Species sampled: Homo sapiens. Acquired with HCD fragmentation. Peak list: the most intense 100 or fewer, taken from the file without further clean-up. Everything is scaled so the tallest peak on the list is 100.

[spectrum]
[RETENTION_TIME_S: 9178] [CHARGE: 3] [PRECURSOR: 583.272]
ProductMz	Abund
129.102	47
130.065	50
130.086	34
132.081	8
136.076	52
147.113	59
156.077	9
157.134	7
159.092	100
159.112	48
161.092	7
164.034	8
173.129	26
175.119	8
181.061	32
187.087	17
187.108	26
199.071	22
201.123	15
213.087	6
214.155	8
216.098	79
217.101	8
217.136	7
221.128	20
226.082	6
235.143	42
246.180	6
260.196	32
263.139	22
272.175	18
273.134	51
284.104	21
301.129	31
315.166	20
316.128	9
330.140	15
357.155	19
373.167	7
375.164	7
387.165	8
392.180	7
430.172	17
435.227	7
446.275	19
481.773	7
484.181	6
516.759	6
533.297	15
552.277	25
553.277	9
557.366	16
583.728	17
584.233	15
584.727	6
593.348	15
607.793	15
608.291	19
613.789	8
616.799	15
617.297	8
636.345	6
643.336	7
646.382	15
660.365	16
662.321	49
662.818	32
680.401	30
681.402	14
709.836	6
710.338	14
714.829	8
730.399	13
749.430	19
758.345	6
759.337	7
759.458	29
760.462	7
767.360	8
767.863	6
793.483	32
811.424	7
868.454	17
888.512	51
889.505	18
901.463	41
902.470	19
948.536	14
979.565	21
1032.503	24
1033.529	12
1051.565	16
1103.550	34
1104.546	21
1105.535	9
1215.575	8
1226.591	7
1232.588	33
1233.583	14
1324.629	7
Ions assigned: 147.113 y1 +K, 260.196 y2 +I, 446.275 y3 +W, 593.348 y4 +F, 730.399 y5 +H, 901.463 y7 +GN, 1032.503 y8 +M, 516.759 y8++, 1103.550 y9 +A, 552.277 y9++, 1232.588 y10 +E, 616.799 y10++, 709.836 y11++ +W, 216.098 b2 +SQ, 330.140 b3 +N, 129.102 y1-H2O, 130.086 y1-NH3, 1215.575 y10-NH3, 607.793 y10-H2O++, 608.291 y10-NH3++, 758.345 y12-NH3++, 199.071 b2-NH3, 387.165 internal WEA, 430.172 internal NWE, 159.092 immonium W, 217.101 b2 M+1, 617.297 y10++ M+1, 902.470 y7 M+1, 1104.546 y9 M+1, 1233.583 y10 M+1
Top hit: SQNWEAMGNHFWIK (confidence 0.99)
Formula: C80H110N22O21S
Matched intensity: 39%
Cleavages seen: 11 of 13
Protein: Transformation/transcription domain-associated protein (TRRAP, Q9Y4A5)
Residues: 2480-2493